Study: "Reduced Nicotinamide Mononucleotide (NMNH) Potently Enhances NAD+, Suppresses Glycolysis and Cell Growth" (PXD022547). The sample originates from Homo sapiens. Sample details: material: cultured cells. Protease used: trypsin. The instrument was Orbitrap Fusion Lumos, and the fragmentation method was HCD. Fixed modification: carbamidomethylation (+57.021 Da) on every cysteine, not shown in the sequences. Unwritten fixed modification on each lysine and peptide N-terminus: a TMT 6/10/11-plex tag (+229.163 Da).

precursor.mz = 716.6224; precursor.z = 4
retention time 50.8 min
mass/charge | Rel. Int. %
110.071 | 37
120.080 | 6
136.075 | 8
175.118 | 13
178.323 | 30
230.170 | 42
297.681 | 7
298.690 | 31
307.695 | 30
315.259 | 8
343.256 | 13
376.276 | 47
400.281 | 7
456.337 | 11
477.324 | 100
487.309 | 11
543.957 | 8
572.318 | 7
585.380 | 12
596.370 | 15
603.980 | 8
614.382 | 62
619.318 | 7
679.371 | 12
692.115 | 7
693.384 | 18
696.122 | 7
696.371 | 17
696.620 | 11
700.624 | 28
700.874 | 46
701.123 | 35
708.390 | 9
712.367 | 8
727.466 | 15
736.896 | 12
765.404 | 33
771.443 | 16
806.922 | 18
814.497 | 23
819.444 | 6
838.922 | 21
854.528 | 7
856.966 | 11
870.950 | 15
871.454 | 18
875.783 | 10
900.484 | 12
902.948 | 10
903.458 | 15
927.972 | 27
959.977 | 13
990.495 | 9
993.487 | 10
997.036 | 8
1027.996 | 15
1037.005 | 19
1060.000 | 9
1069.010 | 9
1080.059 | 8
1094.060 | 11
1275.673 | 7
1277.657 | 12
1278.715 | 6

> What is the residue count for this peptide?
Residue count: 21.

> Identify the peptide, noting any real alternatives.
1. LLEGEESRLESGM[Oxidation]QNMSIHTK [near certain, 99%]

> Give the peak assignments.
477.32 y2, 614.38 y3, 376.28 y1, 700.87 prec-CH4SO^4+i, 230.17 tag ion, 110.07 immonium H, 701.12 prec-CH4SO^4+2i, 765.40 b12^2, 298.69 y3-H2O^2, 307.70 y3^2, 700.62 prec-CH4SO^4, 814.50 y5, 838.92 b13^2, 693.38 b10^2, 771.44 b5, 727.47 y4, 596.37 y3-H2O, 903.46 b14^2+i, 959.98 b15^2, 343.26 b1, 900.48 b6, 585.38 b3, 736.90 b11^2, 456.34 b2, 902.95 b14^2, 1069.01 b17^2, 1060.00 b17-H2O^2, 315.26 a1, 712.37 prec-NH3^4, 572.32 b8^2

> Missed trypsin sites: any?
1 (after R8).

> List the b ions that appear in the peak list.
b1, b2, b3, b5, b6, b8, b10, b11, b12, b13, b14, b15 and b17.

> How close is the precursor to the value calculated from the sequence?
Against the calculated m/z of 716.6228, the error is -0.6 ppm.

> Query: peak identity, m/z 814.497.
The ion at m/z 814.497 is y5, corresponding to the last 5 residues (SIHTK), charge 1+.